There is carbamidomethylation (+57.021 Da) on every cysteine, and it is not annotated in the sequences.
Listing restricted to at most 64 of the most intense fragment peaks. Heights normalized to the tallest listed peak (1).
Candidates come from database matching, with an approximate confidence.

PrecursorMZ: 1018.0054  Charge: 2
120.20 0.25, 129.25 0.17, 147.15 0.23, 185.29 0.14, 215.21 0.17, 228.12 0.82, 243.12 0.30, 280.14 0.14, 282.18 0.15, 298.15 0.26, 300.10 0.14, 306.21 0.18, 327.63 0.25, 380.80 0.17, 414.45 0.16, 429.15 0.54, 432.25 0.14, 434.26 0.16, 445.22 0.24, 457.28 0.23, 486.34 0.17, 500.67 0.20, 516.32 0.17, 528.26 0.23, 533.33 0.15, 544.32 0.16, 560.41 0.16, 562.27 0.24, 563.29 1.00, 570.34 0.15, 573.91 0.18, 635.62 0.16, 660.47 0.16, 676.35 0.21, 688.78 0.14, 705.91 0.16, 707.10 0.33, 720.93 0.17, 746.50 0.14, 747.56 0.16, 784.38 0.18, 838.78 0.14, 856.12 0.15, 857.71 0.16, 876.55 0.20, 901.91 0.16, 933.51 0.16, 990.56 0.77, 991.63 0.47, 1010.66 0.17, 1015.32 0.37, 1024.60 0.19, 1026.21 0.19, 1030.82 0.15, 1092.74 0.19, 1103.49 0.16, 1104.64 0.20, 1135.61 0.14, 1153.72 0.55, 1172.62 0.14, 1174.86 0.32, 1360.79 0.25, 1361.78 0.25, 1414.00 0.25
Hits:
  VDIEAFGEALDESVQWVK, probability 99%
Error: +0.8 ppm
Share of listed intensity explained: 31%
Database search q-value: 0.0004
Measured neutral mass: 2033.996 Da
Order not shown by the fragments: V1-D2, I3-E4, G7-E8, D11-E12, S13-V14, W16-V17
Peak labels:
120.20 0.25 <imm(F)>, 129.25 0.17 <y1-H2O>, 147.15 0.23 <y1>, 185.29 0.14 <unknown>, 215.21 0.17 <b2>, 228.12 0.82 <y2-H2O>, 243.12 0.30 <unknown>, 280.14 0.14 <unknown>, 282.18 0.15 <unknown>, 298.15 0.26 <unknown>, 300.10 0.14 <unknown>, 306.21 0.18 <unknown>, 327.63 0.25 <unknown>, 380.80 0.17 <unknown>, 414.45 0.16 <unknown>, 429.15 0.54 <unknown>, 432.25 0.14 <y3>, 434.26 0.16 <unknown>, 445.22 0.24 <unknown>, 457.28 0.23 <b4>, 486.34 0.17 <unknown>, 500.67 0.20 <unknown>, 516.32 0.17 <unknown>, 528.26 0.23 <b5>, 533.33 0.15 <unknown>, 544.32 0.16 <unknown>, 560.41 0.16 <y4>, 562.27 0.24 <unknown>, 563.29 1.00 <unknown>, 570.34 0.15 <unknown>, 573.91 0.18 <unknown>, 635.62 0.16 <unknown>, 660.47 0.16 <unknown>, 676.35 0.21 <unknown>, 688.78 0.14 <unknown>, 705.91 0.16 <unknown>, 707.10 0.33 <unknown>, 720.93 0.17 <unknown>, 746.50 0.14 <y6>, 747.56 0.16 <unknown>, 784.38 0.18 <unknown>, 838.78 0.14 <unknown>, 856.12 0.15 <unknown>, 857.71 0.16 <unknown>, 876.55 0.20 <unknown>, 901.91 0.16 <unknown>, 933.51 0.16 <unknown>, 990.56 0.77 <y8>, 991.63 0.47 <y8 M+1>, 1010.66 0.17 <unknown>, 1015.32 0.37 <unknown>, 1024.60 0.19 <unknown>, 1026.21 0.19 <unknown>, 1030.82 0.15 <unknown>, 1092.74 0.19 <unknown>, 1103.49 0.16 <y9>, 1104.64 0.20 <unknown>, 1135.61 0.14 <unknown>, 1153.72 0.55 <unknown>, 1172.62 0.14 <unknown>, 1174.86 0.32 <y10>, 1360.79 0.25 <y12>, 1361.78 0.25 <y12 M+1>, 1414.00 0.25 <unknown>

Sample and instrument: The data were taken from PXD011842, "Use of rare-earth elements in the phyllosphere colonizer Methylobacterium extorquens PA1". The sample analysed here came from Methylorubrum extorquens PA1. The sample: strain: PA1; material: bacterial cells. Peptides were produced with trypsin as the protease. Setup: Orbitrap Fusion, HCD. The fragment scans are low resolution (about ±0.5 m/z).